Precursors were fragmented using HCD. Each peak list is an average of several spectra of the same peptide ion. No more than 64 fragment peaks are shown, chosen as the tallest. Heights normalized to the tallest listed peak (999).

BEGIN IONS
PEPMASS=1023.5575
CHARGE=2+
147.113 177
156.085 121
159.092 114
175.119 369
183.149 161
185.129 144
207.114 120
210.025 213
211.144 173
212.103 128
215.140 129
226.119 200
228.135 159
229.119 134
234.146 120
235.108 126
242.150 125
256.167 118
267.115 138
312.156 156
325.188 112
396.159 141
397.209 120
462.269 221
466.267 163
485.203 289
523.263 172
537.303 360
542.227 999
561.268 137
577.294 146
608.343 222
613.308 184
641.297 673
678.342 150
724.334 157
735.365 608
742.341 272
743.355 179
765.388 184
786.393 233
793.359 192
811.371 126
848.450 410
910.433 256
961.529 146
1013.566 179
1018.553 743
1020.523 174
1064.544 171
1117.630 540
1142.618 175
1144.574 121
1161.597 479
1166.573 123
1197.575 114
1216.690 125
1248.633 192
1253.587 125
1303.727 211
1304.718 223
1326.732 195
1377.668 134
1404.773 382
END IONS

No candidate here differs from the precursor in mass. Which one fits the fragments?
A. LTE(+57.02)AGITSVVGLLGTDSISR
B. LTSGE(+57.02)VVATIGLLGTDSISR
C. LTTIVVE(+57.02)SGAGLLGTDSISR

A - LTE(+57.02)AGITSVVGLLGTDSISR.

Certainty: 0.90
Not ruled out: (+57.02)-LTEAGITSVVGLLGTDSISR (0.05)
Peak labels, taking the likeliest candidate: 1018.55 is y10 | 735.37 is y7 | 1117.63 is y11 | 848.45 is y8 | 1404.77 is y14 | 175.12 is y1 | 1304.72 is y13 isotope | 462.27 is y4 | 1303.73 is y13 | 678.34 is y6 | 961.53 is y9 | 577.29 is y5 | 215.14 is b2 | 242.15 is AGI internal | 1216.69 is y12 | 256.17 is VVG internal